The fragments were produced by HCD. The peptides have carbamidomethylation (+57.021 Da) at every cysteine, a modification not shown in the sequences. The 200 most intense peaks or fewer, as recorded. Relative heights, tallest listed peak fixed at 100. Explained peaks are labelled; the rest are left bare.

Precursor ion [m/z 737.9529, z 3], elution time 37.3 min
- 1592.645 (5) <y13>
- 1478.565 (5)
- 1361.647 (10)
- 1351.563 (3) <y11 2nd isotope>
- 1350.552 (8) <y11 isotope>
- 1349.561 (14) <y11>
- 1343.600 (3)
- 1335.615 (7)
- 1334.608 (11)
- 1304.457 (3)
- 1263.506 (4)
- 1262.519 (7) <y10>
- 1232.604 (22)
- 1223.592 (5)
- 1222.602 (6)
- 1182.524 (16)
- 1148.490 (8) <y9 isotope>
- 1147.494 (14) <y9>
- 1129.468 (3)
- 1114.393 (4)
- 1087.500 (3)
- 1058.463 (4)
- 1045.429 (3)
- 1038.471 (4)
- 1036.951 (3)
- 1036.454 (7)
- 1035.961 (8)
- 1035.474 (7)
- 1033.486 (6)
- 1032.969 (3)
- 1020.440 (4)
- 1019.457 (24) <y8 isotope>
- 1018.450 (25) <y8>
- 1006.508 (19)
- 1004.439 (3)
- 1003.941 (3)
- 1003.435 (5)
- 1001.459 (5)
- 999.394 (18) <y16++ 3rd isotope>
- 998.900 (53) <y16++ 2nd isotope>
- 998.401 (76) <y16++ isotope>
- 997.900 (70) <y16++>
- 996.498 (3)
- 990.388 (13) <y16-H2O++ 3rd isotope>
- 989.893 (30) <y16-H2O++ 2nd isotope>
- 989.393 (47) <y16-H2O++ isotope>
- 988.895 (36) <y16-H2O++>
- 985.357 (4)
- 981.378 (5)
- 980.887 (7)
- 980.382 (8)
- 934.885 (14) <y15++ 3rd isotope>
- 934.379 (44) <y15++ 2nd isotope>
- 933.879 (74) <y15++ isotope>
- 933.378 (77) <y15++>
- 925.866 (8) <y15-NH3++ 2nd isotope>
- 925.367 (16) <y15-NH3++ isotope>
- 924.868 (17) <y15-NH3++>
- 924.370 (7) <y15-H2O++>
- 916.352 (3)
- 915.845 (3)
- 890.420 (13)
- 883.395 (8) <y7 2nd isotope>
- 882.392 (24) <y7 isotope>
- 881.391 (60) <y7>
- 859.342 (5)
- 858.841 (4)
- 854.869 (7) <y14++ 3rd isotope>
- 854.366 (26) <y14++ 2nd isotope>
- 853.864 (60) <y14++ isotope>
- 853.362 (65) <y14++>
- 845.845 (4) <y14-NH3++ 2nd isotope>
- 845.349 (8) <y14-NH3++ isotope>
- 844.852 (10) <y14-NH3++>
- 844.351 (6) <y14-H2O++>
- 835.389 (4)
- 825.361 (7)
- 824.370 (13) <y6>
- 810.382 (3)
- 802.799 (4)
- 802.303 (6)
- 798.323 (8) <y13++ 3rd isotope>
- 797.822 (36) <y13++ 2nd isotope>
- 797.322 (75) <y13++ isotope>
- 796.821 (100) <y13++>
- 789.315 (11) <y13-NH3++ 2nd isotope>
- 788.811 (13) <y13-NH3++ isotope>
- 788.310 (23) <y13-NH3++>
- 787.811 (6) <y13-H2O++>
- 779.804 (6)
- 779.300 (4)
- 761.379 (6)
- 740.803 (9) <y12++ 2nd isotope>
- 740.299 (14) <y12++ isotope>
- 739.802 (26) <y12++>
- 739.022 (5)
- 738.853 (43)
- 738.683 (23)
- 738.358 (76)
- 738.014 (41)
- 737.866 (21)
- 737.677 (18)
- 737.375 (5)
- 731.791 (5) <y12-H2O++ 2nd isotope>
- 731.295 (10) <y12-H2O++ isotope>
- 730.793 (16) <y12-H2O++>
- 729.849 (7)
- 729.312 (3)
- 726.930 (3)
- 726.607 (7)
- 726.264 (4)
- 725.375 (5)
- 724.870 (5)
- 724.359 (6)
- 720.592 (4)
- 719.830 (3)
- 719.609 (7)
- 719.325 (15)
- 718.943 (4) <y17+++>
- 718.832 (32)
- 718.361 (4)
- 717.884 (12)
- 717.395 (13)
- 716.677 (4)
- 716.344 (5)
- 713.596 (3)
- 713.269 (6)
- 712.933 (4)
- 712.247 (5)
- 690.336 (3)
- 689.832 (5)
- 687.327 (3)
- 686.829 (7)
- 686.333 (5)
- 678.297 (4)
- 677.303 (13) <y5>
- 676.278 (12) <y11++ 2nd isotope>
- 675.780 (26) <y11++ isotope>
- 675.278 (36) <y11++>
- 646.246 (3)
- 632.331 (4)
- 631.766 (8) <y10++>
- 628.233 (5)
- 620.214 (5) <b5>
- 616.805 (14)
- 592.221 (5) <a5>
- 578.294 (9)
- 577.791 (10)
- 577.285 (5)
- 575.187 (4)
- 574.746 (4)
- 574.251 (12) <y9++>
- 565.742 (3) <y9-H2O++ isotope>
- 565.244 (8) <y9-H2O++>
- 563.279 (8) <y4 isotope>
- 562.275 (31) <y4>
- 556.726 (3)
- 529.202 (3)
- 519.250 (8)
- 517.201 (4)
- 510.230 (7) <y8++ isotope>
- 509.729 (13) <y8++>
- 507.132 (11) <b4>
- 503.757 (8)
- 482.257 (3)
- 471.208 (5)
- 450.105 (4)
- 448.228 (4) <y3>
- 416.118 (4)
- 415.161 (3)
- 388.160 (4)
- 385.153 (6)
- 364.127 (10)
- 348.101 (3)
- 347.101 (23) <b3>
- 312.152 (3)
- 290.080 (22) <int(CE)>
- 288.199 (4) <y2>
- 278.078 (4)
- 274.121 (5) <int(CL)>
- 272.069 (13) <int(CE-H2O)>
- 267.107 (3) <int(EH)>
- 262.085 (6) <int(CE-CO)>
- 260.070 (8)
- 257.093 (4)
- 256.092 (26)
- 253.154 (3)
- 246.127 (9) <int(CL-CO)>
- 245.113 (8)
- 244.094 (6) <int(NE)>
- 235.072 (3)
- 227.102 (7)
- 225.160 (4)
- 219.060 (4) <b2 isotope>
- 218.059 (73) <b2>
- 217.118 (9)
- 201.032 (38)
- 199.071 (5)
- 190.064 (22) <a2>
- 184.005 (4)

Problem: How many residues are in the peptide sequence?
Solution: A total of 18 residues.

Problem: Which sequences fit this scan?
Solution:
* GCECLNESDEHGFDNCLR	0.99